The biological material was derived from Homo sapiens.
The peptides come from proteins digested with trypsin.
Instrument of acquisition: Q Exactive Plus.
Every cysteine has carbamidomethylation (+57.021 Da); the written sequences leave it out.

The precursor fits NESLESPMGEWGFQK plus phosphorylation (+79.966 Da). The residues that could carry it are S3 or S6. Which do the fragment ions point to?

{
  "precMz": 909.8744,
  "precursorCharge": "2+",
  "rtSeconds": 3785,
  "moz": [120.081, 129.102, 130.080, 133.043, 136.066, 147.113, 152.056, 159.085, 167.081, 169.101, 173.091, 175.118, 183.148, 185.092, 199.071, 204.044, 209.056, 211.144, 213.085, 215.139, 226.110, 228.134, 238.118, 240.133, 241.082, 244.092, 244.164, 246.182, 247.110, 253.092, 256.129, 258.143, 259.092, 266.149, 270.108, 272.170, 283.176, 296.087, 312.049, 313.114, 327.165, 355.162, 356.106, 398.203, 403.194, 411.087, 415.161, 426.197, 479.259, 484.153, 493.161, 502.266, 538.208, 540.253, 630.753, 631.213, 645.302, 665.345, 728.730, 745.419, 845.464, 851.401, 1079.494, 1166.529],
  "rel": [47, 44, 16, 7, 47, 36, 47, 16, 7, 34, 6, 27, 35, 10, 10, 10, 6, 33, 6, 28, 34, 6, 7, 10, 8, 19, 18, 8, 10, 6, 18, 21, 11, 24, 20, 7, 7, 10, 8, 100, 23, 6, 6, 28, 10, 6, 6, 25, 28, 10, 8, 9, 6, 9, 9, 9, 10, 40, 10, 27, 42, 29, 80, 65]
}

The observation of b3 at 411.087 and y10 at 1166.529 is consistent with S3 and inconsistent with S6. The modification is assigned to S3: NES(+79.97)LESPMGEWGFQK.

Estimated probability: 99%
Peaks accounted for: 120.081 [F immonium], 129.102 [y1-H2O], 147.113 [y1], 244.092 [b2], 258.143 [y2-NH3], 313.114 [b3-H3PO4], 411.087 [b3], 415.161 [internal PMGE], 426.197 [b4-H3PO4], 479.259 [y4], 540.253 [y9++], 665.345 [y5], 851.401 [y7], 1079.494 [y9], 1166.529 [y10]